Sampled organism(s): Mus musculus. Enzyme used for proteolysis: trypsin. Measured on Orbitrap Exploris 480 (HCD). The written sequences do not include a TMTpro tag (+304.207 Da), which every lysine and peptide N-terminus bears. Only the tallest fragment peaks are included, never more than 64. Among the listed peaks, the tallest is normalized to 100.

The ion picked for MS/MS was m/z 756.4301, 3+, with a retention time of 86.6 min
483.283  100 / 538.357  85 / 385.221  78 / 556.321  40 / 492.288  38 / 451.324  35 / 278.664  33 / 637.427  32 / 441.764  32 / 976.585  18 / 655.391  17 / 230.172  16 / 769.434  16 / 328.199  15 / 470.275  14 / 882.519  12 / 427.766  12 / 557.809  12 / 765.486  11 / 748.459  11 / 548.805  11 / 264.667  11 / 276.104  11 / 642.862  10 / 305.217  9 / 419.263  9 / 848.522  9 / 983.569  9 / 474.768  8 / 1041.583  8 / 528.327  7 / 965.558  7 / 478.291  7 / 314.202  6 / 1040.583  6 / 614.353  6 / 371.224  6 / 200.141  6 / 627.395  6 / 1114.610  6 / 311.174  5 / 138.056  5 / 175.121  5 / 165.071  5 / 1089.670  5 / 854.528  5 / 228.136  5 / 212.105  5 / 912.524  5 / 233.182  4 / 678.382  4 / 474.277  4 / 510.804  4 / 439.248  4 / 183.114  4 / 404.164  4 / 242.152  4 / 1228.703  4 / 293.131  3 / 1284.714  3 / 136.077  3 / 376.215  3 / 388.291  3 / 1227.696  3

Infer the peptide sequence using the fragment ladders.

The precursor ion (m/z 756.4301, charge 3+) has a neutral mass of 2266.268 Da.

y ions in order from the C-terminus, measured from water plus a proton (19.018):
y1 451.324: +432.306 = K(+304.21)
y2 538.357: +87.033 = S
y3 637.427: +99.070 = V
y4 765.486: +128.059 = Q
y5 912.524: +147.038 = M(+15.99)
y? 1040.583: +128.059 = perhaps Q, or A + G (order unknown)
What is left from the last y ion to MH+: 1226.69 = a gap of unknown composition

b series, N-terminal residue first, counted from a proton (1.007):
b? 419.263: +418.256 = a mass that would fit N, or G + G, after taking off the terminal +304.21
b? 556.321: +137.058 = H
b? 655.391: +99.070 = V
b? 769.434: +114.043 = N
b? 882.519: +113.085 = L/I
b? 983.569: +101.050 = T
b? 1114.610: +131.041 = M
b? 1227.696: +113.086 = L/I
b? 1284.714: +57.018 = G

Across the two ladders, b 1284.714 to the complement of y 912.524: 71.05 = A

That gives {418.256}HVNLTMLGAM[+15.9949]QVSK; these steps do not settle the rest. L = Leu or Ile.

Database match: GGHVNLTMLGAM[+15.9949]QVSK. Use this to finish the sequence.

Gap 418.256 -> [+304.2071]-GG (418.250)
Calculated mass 2266.242 Da; observed 2266.268 Da.

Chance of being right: 0.99
Annotated peaks: y1 (451.32) | y2 (538.36) | y3 (637.43) | y4 (765.49) | y5 (912.52) | y7 (1040.58) | b2 (419.26) | b3 (556.32) | b3++ (278.66) | b4 (655.39) | b4++ (328.20) | b5 (769.43) | b5++ (385.22) | b6 (882.52) | b6++ (441.76) | b7 (983.57) | b7++ (492.29) | b8 (1114.61) | b8++ (557.81) | b9 (1227.70) | b9++ (614.35) | b10 (1284.71) | b10++ (642.86) | b11++ (678.38) | y4-NH3 (748.46) | y5-CH4SO (848.52) | y7-CH4SO (976.59) | y8-CH4SO (1089.67) | b5-H2O++ (376.22) | b7-H2O (965.56) | b7-H2O++ (483.28) | b8-H2O++ (548.81) | a3 (528.33) | a4 (627.40) | a6 (854.53) | int(NL-CO) (200.14) | int(NL) (228.14) | int(LGA) (242.15) | int(M[+15.9949]Q) (276.10) | int(GAM[+15.9949]Q) (404.16) | whole tag (305.22) | y7 13C (1041.58) | b9 13C (1228.70)